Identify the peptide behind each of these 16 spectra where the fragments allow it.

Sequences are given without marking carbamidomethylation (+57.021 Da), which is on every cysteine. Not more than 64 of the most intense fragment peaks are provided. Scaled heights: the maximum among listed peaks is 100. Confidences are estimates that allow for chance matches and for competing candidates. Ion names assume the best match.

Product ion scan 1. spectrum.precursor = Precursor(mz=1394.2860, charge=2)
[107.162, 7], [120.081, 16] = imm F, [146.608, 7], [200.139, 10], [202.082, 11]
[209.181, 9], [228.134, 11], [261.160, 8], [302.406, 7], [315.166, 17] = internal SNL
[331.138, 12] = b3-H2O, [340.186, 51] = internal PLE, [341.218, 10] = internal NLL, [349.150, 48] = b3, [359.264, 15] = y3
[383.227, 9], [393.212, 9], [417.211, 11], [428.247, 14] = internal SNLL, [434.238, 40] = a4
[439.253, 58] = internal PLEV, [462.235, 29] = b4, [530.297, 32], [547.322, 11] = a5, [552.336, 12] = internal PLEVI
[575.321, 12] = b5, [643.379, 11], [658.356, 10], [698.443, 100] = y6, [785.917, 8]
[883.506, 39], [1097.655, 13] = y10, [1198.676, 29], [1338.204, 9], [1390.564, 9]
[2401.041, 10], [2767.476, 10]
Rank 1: FSNLLLGAGLNLFEVTTLGQPLEVIK picked at isotope +1, probability 0.45; FSNLLLGAGLN[Deamidated]LFEVTTLGQPLEVIK, probability 0.15
The 1 Da shift has two readings: isotope or deamidation.

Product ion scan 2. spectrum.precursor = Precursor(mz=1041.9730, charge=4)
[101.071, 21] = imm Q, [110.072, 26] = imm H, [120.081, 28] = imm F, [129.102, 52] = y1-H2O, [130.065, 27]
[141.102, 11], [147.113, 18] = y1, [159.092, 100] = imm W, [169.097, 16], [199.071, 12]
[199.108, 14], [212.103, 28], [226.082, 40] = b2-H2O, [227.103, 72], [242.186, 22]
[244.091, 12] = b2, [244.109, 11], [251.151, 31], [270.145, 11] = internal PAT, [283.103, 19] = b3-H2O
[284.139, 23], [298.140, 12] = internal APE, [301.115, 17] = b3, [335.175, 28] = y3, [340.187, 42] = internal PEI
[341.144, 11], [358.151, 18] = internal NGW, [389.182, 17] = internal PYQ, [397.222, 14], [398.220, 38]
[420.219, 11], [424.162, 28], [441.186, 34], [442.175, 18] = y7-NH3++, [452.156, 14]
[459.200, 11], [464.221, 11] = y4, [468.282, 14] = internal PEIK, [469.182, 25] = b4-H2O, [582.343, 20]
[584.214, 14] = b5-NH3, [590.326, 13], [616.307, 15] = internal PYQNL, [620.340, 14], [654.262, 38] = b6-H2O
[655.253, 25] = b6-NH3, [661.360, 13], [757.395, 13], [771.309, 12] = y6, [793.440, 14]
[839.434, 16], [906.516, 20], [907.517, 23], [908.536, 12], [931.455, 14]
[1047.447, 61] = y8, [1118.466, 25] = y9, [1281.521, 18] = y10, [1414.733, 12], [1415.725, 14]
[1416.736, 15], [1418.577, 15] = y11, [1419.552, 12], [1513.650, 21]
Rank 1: ENGWNAPEIKPYQNLSLDPATCVFHYAFECFEGMK picked at isotope +2, probability 0.45; ENGWNAPEIKPYQN[Deamidated]LSLDPATCVFHYAFECFEGMK picked at isotope +1, probability 0.30; ENGWN[Deamidated]APEIKPYQNLSLDPATCVFHYAFECFEGMK picked at isotope +1, probability 0.10; ENGWNAPEIKPYQ[Deamidated]NLSLDPATCVFHYAFECFEGMK picked at isotope +1, probability 0.05
The 1 Da shift has two readings: isotope or deamidation.

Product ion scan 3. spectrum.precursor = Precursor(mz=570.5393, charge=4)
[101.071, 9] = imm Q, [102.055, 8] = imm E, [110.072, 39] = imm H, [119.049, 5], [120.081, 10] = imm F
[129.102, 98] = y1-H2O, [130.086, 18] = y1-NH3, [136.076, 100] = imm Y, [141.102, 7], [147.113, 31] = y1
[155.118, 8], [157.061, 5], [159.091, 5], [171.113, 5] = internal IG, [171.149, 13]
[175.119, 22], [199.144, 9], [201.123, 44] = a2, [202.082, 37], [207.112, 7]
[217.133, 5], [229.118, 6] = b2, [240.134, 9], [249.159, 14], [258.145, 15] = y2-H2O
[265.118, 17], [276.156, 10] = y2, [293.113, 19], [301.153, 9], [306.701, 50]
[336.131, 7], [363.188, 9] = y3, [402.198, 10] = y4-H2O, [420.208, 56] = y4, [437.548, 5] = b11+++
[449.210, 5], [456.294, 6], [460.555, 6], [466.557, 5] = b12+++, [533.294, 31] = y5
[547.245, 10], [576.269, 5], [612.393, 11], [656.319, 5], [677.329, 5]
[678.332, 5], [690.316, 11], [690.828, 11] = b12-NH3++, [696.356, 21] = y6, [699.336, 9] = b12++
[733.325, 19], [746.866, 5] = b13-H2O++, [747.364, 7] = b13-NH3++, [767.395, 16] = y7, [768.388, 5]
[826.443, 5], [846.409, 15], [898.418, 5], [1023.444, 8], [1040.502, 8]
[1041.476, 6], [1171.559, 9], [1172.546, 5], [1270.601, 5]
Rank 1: DIKPFHYSHQGSLAYIGSEK picked at isotope +2, probability 0.98

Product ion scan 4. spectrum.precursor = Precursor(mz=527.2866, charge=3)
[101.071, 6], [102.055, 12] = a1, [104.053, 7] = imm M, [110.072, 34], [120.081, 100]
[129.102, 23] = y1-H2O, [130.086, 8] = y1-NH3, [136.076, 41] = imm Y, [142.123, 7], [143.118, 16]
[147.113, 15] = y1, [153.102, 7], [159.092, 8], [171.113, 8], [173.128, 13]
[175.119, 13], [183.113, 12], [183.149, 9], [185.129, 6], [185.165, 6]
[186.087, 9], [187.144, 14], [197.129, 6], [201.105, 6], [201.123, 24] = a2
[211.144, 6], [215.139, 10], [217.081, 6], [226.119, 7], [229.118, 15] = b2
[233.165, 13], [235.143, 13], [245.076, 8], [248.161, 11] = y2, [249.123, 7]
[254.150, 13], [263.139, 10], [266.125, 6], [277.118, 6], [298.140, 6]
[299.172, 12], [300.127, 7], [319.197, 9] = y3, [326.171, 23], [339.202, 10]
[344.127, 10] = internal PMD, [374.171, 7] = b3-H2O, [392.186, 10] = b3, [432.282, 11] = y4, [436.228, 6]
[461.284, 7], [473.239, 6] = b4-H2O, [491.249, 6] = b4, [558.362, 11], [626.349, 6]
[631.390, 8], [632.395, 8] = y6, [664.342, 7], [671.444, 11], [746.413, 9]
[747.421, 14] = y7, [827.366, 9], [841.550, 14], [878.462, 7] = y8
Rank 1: EVYVLPMDTVLATK picked at isotope +1, probability 0.99

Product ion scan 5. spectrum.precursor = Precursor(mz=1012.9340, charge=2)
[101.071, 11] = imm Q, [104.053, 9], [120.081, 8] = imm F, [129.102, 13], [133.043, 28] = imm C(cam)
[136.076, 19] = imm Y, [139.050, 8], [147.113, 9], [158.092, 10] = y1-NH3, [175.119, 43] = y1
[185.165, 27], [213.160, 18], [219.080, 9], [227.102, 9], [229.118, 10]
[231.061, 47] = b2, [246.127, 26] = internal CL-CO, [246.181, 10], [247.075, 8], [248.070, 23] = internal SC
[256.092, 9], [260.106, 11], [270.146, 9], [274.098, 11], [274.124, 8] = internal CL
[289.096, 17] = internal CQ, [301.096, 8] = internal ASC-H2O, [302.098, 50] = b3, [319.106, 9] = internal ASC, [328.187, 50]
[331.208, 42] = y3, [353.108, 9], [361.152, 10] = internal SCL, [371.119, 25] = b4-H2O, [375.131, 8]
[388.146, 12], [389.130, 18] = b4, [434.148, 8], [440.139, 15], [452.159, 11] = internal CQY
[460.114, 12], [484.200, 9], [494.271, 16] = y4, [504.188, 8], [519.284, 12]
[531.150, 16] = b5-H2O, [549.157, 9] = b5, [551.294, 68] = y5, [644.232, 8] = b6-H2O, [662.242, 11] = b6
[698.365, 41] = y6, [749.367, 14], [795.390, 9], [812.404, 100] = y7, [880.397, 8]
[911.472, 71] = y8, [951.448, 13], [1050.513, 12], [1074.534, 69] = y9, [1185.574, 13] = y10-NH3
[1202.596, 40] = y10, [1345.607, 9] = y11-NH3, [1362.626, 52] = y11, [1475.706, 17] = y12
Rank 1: DDASCLCQYVNFGYGVR picked at isotope +1, probability 0.99

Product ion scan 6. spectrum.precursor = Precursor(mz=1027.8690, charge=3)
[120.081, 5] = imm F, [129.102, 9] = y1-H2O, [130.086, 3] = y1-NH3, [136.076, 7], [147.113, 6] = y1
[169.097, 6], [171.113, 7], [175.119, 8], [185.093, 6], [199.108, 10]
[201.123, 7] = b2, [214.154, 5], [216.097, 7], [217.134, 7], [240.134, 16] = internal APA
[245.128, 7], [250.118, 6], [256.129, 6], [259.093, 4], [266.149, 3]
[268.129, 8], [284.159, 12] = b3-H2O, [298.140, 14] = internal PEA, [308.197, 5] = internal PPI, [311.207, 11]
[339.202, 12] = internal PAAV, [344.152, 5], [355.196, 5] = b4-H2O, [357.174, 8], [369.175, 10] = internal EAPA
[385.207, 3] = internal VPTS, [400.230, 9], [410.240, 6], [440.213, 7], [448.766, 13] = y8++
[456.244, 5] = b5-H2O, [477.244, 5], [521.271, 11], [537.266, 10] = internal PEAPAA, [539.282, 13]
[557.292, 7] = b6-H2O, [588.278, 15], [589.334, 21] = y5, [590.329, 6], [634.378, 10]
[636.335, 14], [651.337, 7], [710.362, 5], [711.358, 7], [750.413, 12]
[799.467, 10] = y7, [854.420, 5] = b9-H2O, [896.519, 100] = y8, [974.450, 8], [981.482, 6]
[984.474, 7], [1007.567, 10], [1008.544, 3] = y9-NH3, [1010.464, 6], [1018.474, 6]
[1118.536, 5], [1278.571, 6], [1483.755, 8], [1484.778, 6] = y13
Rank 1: VTTATTPEAPAAVPTSTPFSQQ[Deamidated]PPISQQVK picked at isotope +1, probability 0.25; VTTATTPEAPAAVPTSTPFSQ[Deamidated]QPPISQQVK picked at isotope +1, probability 0.25; VTTATTPEAPAAVPTSTPFSQQPPISQQVK picked at isotope +2, probability 0.10
The 1 Da shift has two readings: isotope or deamidation.

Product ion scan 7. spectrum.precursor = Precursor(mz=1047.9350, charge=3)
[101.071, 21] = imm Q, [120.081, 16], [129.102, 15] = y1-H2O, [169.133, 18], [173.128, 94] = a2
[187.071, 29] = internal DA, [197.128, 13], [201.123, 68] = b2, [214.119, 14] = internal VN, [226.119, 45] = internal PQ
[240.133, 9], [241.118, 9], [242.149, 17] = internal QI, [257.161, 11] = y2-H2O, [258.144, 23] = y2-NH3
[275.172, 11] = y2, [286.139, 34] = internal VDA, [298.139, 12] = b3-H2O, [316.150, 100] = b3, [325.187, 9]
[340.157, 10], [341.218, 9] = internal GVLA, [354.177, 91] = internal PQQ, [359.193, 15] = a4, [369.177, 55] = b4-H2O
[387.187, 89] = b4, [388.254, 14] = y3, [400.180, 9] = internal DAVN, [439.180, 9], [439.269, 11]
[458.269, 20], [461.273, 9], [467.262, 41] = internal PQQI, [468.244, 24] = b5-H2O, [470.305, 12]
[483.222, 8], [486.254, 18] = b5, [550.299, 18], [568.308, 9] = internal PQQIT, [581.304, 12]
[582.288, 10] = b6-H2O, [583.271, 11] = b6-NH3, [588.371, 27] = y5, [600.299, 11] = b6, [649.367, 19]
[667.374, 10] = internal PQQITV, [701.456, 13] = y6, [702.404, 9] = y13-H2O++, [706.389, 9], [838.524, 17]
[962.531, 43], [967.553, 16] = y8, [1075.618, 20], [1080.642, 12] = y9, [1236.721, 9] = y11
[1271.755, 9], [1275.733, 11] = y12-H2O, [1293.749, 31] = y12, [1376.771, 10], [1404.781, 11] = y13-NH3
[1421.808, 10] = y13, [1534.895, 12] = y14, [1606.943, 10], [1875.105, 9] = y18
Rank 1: TVDAVNPQQITVGVLALQGGVIEHISLLQK picked at isotope +1, probability 0.95

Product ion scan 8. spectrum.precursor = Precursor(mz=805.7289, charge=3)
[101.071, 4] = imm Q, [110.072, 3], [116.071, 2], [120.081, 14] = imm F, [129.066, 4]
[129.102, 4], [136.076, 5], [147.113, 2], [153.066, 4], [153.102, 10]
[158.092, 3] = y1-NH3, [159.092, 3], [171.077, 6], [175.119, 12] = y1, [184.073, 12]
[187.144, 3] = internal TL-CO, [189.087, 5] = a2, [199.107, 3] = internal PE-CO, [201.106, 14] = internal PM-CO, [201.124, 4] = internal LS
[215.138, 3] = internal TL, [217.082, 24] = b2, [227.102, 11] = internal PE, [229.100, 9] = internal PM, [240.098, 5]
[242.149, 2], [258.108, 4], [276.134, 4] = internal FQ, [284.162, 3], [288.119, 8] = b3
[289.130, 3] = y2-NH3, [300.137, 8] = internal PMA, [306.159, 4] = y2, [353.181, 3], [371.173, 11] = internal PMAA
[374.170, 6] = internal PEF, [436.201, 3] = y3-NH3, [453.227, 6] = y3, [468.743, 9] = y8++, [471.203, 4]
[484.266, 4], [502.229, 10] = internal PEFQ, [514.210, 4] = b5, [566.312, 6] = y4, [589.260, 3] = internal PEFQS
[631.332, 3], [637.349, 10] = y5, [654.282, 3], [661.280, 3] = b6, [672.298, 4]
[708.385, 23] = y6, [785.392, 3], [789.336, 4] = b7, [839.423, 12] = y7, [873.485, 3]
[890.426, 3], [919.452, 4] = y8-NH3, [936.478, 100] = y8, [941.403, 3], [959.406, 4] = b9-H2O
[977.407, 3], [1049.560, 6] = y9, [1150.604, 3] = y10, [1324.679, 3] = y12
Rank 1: TDAPEFQSTLSSTLPMAAIFMR picked at isotope +1, probability 0.99

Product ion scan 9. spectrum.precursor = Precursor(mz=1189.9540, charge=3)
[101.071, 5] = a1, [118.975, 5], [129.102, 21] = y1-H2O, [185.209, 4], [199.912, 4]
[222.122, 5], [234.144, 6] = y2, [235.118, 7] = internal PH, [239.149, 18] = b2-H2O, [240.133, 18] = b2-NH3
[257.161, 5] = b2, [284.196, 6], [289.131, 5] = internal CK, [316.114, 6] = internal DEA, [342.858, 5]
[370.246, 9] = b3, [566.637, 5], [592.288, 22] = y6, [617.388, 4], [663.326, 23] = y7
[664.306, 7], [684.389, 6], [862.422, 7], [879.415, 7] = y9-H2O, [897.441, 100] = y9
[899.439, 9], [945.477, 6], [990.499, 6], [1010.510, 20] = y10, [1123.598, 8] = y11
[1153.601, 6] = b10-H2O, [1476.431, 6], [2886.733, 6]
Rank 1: QKIETELETVCKDVLEVLDEALIPHAATGESK picked at isotope +2, probability 0.90

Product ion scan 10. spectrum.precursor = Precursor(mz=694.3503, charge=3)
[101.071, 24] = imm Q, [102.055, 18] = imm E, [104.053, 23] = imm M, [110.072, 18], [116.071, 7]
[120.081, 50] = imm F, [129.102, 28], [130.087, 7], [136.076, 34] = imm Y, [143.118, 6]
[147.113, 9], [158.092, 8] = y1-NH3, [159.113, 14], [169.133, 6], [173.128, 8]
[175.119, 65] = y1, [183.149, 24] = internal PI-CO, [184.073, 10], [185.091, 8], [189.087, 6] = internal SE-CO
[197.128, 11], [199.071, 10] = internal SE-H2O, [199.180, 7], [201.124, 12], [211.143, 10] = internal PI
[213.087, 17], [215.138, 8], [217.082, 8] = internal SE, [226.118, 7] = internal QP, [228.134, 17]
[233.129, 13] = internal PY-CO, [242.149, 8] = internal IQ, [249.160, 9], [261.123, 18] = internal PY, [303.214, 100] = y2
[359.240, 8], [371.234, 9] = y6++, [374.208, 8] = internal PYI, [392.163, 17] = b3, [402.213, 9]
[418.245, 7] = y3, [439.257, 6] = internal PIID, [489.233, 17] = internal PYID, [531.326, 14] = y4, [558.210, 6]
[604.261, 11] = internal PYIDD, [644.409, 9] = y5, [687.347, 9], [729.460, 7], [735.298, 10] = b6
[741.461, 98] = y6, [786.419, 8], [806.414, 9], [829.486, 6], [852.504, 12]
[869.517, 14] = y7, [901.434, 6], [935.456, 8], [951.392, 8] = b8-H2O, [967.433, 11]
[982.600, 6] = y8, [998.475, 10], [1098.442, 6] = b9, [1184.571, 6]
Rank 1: MPYIDDFSEIQPIIDKR picked at isotope +1, probability 0.99

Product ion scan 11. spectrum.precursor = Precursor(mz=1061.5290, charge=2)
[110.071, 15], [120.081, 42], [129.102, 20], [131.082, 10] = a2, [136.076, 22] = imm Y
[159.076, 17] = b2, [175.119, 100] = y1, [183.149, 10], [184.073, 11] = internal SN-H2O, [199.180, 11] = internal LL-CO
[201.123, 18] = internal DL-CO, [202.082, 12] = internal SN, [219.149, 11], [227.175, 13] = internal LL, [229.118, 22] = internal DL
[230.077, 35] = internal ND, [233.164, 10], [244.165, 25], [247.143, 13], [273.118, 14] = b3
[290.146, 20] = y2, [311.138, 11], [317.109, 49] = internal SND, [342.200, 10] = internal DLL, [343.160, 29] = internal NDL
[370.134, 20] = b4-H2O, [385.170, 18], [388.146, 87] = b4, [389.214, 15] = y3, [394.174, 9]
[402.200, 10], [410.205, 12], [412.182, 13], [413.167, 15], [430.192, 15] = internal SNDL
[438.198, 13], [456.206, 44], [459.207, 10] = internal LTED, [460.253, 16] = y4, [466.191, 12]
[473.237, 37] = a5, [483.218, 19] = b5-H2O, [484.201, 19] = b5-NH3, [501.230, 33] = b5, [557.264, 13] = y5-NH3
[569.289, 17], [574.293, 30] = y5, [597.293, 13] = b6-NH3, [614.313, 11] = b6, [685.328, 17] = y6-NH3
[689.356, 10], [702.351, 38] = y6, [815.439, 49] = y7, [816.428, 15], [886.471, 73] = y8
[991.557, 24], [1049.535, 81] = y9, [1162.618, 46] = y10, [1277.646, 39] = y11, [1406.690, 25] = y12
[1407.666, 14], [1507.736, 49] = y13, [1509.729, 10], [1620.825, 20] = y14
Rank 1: ASNDLLTEDIYALQNAVDR picked at isotope +1, probability 0.99

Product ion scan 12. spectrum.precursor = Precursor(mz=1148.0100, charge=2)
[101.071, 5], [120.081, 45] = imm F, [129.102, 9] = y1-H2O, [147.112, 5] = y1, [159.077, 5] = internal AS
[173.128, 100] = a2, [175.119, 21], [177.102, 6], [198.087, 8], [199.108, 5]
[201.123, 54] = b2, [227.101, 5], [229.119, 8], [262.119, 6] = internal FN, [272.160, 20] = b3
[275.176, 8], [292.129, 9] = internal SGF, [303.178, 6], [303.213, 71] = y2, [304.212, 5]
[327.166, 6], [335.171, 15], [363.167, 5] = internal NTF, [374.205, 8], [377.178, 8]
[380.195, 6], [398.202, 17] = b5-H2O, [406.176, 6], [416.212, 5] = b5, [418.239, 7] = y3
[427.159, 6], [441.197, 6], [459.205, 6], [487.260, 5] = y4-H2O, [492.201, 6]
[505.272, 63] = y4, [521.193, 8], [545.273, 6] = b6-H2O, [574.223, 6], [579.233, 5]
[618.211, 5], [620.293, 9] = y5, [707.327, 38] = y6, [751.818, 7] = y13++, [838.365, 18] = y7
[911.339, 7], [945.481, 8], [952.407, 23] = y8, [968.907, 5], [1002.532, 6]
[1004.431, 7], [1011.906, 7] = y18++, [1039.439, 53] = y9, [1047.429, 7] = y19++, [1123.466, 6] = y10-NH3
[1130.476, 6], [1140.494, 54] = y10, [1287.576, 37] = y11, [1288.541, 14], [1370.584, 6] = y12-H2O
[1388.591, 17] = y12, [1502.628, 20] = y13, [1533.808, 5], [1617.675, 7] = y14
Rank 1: SIASGFNDNTFTSNMSDSDRK picked at isotope +1, probability 0.98

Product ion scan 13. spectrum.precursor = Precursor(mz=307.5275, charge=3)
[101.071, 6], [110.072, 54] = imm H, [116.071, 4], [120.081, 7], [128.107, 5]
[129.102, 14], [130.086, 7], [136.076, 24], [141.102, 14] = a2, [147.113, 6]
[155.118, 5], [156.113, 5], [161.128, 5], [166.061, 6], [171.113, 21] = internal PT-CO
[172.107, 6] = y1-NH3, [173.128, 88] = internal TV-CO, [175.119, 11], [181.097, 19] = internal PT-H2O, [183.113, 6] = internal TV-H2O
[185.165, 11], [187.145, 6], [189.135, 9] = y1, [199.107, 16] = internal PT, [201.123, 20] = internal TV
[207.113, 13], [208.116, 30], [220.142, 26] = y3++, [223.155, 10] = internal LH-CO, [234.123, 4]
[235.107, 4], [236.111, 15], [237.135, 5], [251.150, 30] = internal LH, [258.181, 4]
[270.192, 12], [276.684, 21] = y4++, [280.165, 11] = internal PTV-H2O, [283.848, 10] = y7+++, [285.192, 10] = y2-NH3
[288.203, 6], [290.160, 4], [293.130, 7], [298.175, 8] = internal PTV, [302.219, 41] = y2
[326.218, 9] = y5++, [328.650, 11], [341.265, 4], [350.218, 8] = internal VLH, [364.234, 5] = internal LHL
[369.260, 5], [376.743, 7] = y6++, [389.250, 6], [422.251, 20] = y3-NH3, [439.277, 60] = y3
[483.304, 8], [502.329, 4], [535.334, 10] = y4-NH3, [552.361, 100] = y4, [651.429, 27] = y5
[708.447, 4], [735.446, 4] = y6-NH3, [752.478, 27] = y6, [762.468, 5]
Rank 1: APTVLHLR[Methyl], probability 0.90

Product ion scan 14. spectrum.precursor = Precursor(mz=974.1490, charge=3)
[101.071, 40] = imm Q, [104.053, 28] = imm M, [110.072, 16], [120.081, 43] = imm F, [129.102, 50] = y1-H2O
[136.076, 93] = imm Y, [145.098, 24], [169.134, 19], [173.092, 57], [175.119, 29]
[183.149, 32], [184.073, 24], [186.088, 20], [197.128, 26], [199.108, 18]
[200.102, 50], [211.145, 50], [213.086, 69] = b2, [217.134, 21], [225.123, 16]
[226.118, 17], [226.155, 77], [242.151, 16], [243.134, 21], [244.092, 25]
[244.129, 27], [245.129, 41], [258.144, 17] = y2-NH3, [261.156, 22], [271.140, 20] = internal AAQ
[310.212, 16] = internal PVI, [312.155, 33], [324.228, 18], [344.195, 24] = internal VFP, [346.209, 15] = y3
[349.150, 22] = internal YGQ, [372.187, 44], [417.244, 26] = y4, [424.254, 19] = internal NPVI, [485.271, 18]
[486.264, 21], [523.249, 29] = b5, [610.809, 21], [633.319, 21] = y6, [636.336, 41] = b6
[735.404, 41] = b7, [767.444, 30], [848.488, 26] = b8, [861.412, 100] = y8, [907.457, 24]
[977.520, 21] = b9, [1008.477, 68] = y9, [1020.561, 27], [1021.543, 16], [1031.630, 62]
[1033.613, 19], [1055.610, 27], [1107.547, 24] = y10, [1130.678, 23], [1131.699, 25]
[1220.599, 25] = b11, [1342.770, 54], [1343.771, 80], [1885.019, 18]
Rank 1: DPNPVIVLENELMYGQVFPMSEAAQK picked at isotope +1, probability 0.98

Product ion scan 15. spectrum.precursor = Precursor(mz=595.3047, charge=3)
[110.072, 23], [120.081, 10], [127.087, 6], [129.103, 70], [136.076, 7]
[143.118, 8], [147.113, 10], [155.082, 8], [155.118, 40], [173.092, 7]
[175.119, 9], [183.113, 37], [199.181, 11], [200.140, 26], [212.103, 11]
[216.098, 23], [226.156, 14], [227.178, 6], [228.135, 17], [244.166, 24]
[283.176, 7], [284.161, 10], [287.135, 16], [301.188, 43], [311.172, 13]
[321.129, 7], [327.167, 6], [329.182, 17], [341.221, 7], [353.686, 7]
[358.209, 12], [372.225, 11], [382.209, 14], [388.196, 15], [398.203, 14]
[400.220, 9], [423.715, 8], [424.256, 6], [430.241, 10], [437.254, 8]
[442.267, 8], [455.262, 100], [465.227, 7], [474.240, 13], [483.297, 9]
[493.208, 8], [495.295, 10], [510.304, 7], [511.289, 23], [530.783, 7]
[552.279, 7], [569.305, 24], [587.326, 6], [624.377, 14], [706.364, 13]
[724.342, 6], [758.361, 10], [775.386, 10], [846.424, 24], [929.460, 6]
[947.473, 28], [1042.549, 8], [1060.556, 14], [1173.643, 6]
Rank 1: unknown

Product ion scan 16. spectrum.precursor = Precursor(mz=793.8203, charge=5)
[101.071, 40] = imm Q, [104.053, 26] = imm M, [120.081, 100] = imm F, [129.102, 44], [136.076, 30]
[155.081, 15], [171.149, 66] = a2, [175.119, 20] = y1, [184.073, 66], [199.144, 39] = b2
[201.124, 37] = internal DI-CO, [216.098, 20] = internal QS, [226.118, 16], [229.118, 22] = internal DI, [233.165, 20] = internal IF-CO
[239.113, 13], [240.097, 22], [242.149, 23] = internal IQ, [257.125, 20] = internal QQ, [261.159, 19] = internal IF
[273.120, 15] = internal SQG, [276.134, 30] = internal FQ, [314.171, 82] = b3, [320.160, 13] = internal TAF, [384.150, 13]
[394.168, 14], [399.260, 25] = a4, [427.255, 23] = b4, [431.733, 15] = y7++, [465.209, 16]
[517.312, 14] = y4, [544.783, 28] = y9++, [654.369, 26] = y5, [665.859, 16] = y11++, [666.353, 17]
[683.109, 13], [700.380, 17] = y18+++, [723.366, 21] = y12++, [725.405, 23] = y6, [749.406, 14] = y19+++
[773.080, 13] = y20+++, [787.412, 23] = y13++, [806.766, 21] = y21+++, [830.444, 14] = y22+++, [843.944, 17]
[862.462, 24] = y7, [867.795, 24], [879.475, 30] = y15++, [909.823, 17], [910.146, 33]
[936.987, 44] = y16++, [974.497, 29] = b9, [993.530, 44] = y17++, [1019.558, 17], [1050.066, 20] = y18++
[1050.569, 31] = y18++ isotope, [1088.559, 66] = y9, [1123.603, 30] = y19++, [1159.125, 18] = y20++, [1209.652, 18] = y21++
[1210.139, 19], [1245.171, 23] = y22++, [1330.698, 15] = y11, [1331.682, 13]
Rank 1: VVDIFQSQGMIQQATAFLLDALKDNKPEHAHLQTR picked at isotope +2, probability 0.95

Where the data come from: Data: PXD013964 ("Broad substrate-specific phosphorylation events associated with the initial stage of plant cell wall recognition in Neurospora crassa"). Taxonomy: Neurospora crassa. The digestion used trypsin. Analysis was carried out on Q Exactive.